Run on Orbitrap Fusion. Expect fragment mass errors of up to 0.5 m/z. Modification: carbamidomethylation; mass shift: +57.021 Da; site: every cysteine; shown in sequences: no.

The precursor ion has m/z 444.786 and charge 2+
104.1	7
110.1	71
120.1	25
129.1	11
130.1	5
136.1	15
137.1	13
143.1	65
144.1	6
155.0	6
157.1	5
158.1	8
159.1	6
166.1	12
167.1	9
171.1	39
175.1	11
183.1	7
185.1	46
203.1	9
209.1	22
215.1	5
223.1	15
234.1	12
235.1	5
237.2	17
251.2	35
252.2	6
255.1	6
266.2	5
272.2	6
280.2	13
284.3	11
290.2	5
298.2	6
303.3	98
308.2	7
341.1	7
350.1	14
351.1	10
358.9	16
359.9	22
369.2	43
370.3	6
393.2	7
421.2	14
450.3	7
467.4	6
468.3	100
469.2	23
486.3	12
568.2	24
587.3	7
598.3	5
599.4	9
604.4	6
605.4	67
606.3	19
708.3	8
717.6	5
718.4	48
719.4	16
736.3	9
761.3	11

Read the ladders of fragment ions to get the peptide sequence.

The precursor's neutral mass is 887.557 Da, given m/z 444.786 and charge 2+.

y series from the C-terminal end, starting value H2O + H+ (19.018):
y? 185.1: +166.1 = a gap that this step does not resolve
y? 298.2: +113.1 = L/I
y? 369.2: +71.0 = A
y? 468.3: +99.1 = V
y? 605.4: +137.1 = H
y? 718.4: +113.0 = L/I
Final y -> MH+: 170.2 = tentatively A + V, or G + L/I, order unknown

Take a proton (1.007) as the start and read the b series from the N-terminus:
b2 171.1: +170.1 = tentatively A + V, or G + L/I, order unknown
b3 284.3: +113.2 = L/I
b4 421.2: +136.9 = H

The steps fix [gap 170.1]LHVAL[gap 166.1], where a mass stands for residues that they leave open. Read L as L or I.

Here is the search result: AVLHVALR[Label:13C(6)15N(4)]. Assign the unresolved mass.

170.1: AV, 170.106 by calculation
166.1: R[Label:13C(6)15N(4)], 166.109 by calculation
The peptide's calculated mass is 887.558 Da.

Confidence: 99%
Explained peaks:
| m/z | ion |
|---|---|
| 185.1 | y1 +R[Label:13C(6)15N(4)] |
| 298.2 | y2 +L |
| 369.2 | y3 +A |
| 468.3 | y4 +V |
| 605.4 | y5 +H |
| 303.3 | y5++ |
| 718.4 | y6 +L |
| 359.9 | y6++ |
| 171.1 | b2 +AV |
| 284.3 | b3 +L |
| 421.2 | b4 +H |
| 280.2 | y2-H2O |
| 450.3 | y4-H2O |
| 587.3 | y5-H2O |
| 266.2 | b3-H2O |
| 143.1 | a2 |
| 393.2 | a4 |
| 110.1 | immonium H |
| 370.3 | y3 isotope |
| 469.2 | y4 isotope |
| 606.3 | y5 isotope |
| 719.4 | y6 isotope |